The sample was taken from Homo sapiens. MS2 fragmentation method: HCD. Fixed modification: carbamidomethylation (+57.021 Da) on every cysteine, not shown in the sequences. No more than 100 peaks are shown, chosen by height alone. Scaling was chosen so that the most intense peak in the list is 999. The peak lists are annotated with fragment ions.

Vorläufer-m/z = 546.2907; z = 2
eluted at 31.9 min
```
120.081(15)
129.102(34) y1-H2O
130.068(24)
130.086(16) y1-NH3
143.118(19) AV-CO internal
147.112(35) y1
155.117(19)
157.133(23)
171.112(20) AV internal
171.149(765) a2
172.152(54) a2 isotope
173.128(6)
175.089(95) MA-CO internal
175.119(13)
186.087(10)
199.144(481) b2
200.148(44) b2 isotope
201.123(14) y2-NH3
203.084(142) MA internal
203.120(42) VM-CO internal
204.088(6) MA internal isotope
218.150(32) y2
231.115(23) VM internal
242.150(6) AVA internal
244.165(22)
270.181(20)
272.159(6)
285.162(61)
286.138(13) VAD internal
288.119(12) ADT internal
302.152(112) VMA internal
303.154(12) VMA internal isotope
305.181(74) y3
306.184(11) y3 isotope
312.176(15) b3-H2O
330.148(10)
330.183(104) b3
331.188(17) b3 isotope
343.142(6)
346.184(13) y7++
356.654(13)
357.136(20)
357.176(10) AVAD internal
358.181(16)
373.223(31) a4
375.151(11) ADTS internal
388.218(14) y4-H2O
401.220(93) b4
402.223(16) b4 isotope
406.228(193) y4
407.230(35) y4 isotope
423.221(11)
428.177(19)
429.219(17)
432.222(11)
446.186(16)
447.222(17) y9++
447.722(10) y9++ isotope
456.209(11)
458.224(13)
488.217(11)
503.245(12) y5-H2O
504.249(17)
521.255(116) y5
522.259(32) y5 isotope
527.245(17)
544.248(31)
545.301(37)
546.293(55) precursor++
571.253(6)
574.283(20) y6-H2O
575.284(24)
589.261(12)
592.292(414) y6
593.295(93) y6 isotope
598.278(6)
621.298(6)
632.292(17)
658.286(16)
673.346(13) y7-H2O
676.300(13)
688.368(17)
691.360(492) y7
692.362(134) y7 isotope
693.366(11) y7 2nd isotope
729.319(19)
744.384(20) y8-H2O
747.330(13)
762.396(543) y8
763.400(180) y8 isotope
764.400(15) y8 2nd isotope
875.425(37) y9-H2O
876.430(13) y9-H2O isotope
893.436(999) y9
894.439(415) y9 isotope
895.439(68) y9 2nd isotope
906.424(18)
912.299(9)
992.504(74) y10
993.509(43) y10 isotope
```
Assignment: VVMAVADTSAK, near certain, 99%
PTMs: none | Mass error: -2.2 ppm | Taxon: Homo sapiens | Precursor neutral mass: 1090.567 Da | Order taken from the database: none